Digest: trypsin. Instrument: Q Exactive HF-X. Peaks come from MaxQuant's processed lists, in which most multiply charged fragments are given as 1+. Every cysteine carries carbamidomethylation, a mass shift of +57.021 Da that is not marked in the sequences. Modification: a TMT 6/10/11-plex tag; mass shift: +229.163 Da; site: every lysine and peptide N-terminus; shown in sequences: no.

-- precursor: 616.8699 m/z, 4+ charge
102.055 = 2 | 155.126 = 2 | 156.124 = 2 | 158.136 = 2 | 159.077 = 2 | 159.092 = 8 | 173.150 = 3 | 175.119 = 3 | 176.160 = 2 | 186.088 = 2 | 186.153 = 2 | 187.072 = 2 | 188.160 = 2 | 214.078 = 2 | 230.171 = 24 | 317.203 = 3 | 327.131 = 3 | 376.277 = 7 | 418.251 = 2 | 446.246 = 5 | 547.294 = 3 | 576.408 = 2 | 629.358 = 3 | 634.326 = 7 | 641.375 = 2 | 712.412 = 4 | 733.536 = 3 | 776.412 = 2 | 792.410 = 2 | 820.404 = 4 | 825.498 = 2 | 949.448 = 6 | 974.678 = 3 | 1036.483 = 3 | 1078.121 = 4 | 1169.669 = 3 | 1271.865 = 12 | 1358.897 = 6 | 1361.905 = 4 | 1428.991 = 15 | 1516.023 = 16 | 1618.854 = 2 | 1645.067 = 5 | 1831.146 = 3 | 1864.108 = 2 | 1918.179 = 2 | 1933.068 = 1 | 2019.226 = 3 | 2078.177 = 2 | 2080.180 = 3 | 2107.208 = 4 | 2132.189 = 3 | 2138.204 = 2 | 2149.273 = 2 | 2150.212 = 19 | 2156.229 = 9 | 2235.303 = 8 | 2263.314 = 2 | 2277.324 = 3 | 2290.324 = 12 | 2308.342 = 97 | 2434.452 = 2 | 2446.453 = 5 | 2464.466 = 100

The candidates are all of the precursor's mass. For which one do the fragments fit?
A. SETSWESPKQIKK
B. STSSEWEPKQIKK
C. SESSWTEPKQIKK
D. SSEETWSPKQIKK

Option A. Matched b and y ions per candidate: 17 for A, 8 for B, 9 for C and 9 for D.

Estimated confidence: 0.99
Fragment annotation: 2464.47 (precursor), 230.17 (intact tag), 1516.02 (y7), 1428.99 (y6), 159.09 (W immonium), 376.28 (y1), 634.33 (b4), 949.45 (b6), 1645.07 (y8), 446.25 (b2), 820.40 (b5), 1831.15 (y9), 1036.48 (b7), 547.29 (b3), 974.68 (y4), 2019.23 (y11), 317.20 (b1), 733.54 (y2), 102.06 (E immonium), 792.41 (a5), 1918.18 (y10), 1618.85 (b10), 418.25 (a2)